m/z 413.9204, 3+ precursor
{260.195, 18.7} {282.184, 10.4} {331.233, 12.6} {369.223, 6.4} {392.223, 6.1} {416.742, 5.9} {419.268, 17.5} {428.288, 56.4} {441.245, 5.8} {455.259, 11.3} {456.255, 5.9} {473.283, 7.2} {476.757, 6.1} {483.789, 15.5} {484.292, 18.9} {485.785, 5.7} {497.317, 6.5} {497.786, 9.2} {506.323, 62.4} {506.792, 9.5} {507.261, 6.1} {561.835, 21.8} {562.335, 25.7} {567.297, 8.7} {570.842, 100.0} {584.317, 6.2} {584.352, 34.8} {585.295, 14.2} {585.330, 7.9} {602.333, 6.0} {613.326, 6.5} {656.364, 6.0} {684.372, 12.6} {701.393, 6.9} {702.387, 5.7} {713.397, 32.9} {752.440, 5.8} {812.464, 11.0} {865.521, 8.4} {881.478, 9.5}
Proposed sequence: VEVREAKPALK (confident)
PTMs: none; Chemical formula: C55H98N16O16; Monoisotopic mass: 1238.7347 Da; Error: +3.8 ppm; Intensity explained: 60%; Bonds covered: 8 of 10; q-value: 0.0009; Protein's organism: Mus musculus; Observed mass: 1238.739 Da; Order not fixed by the main ion series: V3-R4, L10-K11
Peak labels: {"570.84": "y10++", "506.32": "y9++", "428.29": "y4", "562.34": "y10-NH3++", "561.84": "y10-H2O++", "484.29": "b4", "260.20": "y2", "684.37": "b6", "331.23": "y3", "455.26": "b8++", "812.46": "b7", "282.18": "internal PAL", "497.32": "y9-H2O++", "613.33": "b5", "456.26": "internal VREA"}

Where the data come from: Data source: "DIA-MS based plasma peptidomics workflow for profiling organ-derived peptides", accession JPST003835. The sample was sourced from Mus musculus. Sample conditions: material: kidney; extract: endogenous peptide extract. The analysis was done without digesting the sample with a protease. Acquisition instrument: timsTOF HT.